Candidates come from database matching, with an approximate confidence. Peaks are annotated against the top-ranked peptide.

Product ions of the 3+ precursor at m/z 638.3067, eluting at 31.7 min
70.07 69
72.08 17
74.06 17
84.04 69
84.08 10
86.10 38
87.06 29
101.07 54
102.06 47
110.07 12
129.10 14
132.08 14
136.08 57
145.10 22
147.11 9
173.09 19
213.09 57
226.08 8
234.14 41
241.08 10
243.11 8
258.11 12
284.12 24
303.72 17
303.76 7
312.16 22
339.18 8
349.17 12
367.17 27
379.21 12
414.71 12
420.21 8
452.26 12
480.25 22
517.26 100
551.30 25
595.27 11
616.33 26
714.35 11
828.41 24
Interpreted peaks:
* 147.11 = y1 +K
* 74.06 = y1^2
* 234.14 = y2 +S
* 349.17 = y3 +D
* 420.21 = y4 +A
* 517.26 = y5 +P
* 616.33 = y6 +V
* 173.09 = b2 +TA
* 367.17 = b4 +GH
* 480.25 = b5 +I
* 551.30 = b6 +A
* 714.35 = b7 +Y
* 828.41 = b8 +N
* 414.71 = b8^2
* 129.10 = y1-H2O
* 145.10 = a2
* 339.18 = a4
* 452.26 = a5
* 213.09 = int PD
* 243.11 = int NQ
* 258.11 = int QE
* 284.12 = int PAD
* 312.16 = int PDV
* 379.21 = int AGHI
* 595.27 = int PDVPAD
* 70.07 = imm. P
* 72.08 = imm. V
* 84.04 = imm. E-H2O
* 84.08 = imm. K-NH3
* 86.10 = imm. L/I
* 87.06 = imm. N
* 101.07 = imm. Q
* 102.06 = imm. E
* 110.07 = imm. H
* 136.08 = imm. Y
Best match: TAGHIAYNQEPDVPADSK
Certainty: 99%
Alternatives: none
Calculated monoisotopic mass: 1911.8963 Da
Precursor mass error: +1.0 ppm
Explained intensity: 94%
Cleavages seen: 12 of 17
From protein: Glucose-6-phosphate 1-dehydrogenase (zwf, A0ABN9YYD4)
Neutral mass: 1911.898 Da

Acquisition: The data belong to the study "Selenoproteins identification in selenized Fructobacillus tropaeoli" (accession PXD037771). Sample organism: Fructobacillus tropaeoli. Experimental condition: strain: CRL 2034; material: cell-free extract; medium: MRSf; time: 24 h growth; extract: size-exclusion chromatography selenium peak fraction, trypsin digest. Proteins were cut into peptides with trypsin. Acquired on Q Exactive HF with HCD.